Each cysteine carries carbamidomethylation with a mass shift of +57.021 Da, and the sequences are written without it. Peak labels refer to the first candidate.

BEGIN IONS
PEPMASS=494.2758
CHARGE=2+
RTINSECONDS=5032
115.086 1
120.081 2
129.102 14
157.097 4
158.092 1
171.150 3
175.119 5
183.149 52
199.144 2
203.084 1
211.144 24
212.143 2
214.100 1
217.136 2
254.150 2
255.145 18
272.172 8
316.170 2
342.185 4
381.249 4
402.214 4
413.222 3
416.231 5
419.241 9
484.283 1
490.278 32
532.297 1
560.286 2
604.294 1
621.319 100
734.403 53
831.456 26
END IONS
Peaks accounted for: Imm-F (120.08) | a2 (129.10) | b2 (157.10) | y1-NH3 (158.09) | y1 (175.12) | internal PL-CO (183.15) | internal MA (203.08) | internal PL (211.14) | b3 (254.15) | y2-NH3 (255.15) | y2 (272.17) | internal LMA (316.17) | internal PLM (342.19) | y3-NH3 (402.21) | internal PLMA (413.22) | y7^2 (416.23) | y3 (419.24) | y4 (490.28) | y5-NH3 (604.29) | y5 (621.32) | y6 (734.40) | y7 (831.46)
Top hit: GVPLMAFPR
Probability correct: 99%
Elemental formula: C46H74N12O10S
Error: -0.1 ppm
Matched intensity: 95%
Backbone bonds with an ion: 7 of 8
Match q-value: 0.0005
Source protein: Phospholipid phosphatase-related protein type 1 (Plppr1, Q8BFZ2)
Taxon: Mus musculus
Observed mass: 986.537 Da
Order not fixed by the main ion series: G1-V2

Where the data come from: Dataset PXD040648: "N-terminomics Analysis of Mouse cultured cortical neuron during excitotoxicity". The sample was sourced from Mus musculus. The sample was digested using trypsin. MS instrument: LTQ Orbitrap | fragmentation: HCD.